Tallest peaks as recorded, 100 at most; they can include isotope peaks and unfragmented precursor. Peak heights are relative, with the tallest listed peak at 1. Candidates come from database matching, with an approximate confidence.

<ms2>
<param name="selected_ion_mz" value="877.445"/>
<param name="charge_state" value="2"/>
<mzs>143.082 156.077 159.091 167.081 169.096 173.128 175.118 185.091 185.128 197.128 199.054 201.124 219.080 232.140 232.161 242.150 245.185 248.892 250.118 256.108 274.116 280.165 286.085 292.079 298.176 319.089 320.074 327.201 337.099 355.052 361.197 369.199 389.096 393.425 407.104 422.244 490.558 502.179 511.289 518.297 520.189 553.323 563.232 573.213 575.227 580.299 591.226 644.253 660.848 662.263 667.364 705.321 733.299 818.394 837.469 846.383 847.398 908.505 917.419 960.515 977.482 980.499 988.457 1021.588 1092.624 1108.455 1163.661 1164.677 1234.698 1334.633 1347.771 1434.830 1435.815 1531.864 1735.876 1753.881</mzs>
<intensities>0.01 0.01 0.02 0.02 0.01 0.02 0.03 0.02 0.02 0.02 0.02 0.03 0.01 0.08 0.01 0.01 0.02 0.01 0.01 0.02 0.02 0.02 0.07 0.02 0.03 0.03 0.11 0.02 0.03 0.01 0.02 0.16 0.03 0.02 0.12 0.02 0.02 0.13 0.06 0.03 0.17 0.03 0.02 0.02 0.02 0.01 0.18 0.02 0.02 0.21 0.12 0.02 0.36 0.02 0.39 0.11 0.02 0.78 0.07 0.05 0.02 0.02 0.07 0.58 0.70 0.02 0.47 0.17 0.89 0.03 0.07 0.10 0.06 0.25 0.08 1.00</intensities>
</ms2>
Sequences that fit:
1. C[+119.0041]PSIAAAIAAVNALHGR: probable
Mods: cysteinylation on C1; Chemical formula: C73H124N24O22S2; Calculated monoisotopic mass: 1752.8763 Da; Matched intensity: 87%; Bond coverage: 15 of 16; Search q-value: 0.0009; Protein: RNA-binding protein 39 (RBM39, Q14498); Residues: 478-494
Identified fragments:
1753.88 prec
1234.70 y13
908.51 y9
1092.62 y11
1021.59 y10
1163.66 y12
837.47 y8
733.30 b7
1531.86 y16
662.26 b6
591.23 b5
520.19 b4
369.20 y3
502.18 b4-18
667.36 y6
407.10 b3
320.07 b2
846.38 b8
232.14 y2
917.42 b9
1347.77 y14
988.46 b10
511.29 PSIAAA internal
389.10 b3-18
553.32 y5
175.12 y1
298.18 PSI internal
201.12 SI internal
292.08 a2
280.17 PSI-18 internal
327.20 IAAA internal
573.21 b5-18
644.25 b6-18
167.08 PS-18 internal
173.13 SI-28 internal
185.13 IA internal
185.09 PS internal
563.23 a5
242.15 AAV internal
143.08 AA internal

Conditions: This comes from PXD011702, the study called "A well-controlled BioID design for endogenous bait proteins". The biological material was derived from Homo sapiens. The proteins were cleaved with trypsin. Tandem mass spectra were obtained on Q Exactive. Note that fragments of known charge are reported as if singly charged.